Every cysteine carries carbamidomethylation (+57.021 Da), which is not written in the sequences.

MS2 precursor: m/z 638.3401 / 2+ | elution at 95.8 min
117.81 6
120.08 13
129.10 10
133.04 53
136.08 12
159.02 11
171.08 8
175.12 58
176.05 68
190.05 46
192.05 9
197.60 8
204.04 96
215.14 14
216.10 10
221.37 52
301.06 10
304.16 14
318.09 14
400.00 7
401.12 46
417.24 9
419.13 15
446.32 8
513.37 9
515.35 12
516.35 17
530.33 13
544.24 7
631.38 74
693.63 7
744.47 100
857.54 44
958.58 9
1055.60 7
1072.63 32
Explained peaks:
m/z 175.12: y1
m/z 304.16: y2
m/z 417.24: y3
m/z 530.33: y4
m/z 631.38: y5
m/z 744.47: y6
m/z 857.54: y7
m/z 958.58: y8
m/z 1072.63: y9
m/z 204.04: b1
m/z 318.09: b2
m/z 419.13: b3
m/z 1055.60: y9-NH3
m/z 301.06: b2-NH3
m/z 401.12: b3-H2O
m/z 176.05: a1
m/z 215.14: internal-TL
m/z 216.10: internal-NT
m/z 133.04: imm(C(cam))
Proposed sequence: (+43.01)-CNTLITLIER
Certainty: almost certain, 99%
Modified residues: carbamylation on the N-terminus
Formula: C53H94N16O18S
Monoisotopic mass: 1274.6653 Da
Mass error: +0.3 ppm
Explained intensity: 74%
Protein match: SWI/SNF-related matrix-associated actin-dependent regulator of chromatin subfamily A member 5 (SMARCA5, O60264)

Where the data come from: The sample originates from Homo sapiens. Sample conditions: material: colon tissue; method: LC-MS/MS, Q Exactive HF. Digested with trypsin. For these spectra the fragmentation method was HCD.